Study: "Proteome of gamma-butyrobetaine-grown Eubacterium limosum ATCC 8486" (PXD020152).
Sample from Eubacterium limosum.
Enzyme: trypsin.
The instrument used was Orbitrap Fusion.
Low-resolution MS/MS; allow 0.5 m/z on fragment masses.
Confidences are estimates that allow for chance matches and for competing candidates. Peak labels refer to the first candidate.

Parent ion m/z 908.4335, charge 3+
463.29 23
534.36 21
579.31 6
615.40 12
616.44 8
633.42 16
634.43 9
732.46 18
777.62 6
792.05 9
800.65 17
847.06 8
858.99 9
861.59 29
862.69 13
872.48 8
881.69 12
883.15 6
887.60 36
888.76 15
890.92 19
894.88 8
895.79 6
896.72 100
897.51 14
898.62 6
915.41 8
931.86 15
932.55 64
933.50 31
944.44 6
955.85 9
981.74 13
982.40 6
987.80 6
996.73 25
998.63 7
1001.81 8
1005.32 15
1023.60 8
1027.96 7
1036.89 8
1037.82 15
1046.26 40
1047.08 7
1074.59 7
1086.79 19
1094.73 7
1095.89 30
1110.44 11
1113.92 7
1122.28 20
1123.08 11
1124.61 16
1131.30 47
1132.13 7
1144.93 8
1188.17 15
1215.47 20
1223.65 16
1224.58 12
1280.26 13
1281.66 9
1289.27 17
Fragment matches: 463.29 (y4) | 534.36 (y5) | 615.40 (y6-18) | 633.42 (y6) | 732.46 (y7) | 800.65 (y15^2) | 847.06 (b15^2) | 861.59 (y8) | 862.69 (y8 13C) | 887.60 (b16-18^2) | 896.72 (b16^2) | 931.86 (b17^2) | 932.55 (y9) | 933.50 (y9 13C) | 996.73 (b18^2) | 1023.60 (b9) | 1046.26 (b19^2) | 1086.79 (b20-18^2) | 1095.89 (b20^2) | 1122.28 (b21-18^2) | 1124.61 (b10) | 1131.30 (b21^2) | 1223.65 (b23^2) | 1280.26 (b24-18^2) | 1289.27 (b24^2)
Peptide candidates: {"SMMSTIKEDTPLDENVAEVVANAMK": "99%"}
Modified residues: none | Formula: C113H191N29O42S3 | Bond coverage: 11 of 24 | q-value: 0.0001 | Measured neutral mass: 2722.279 Da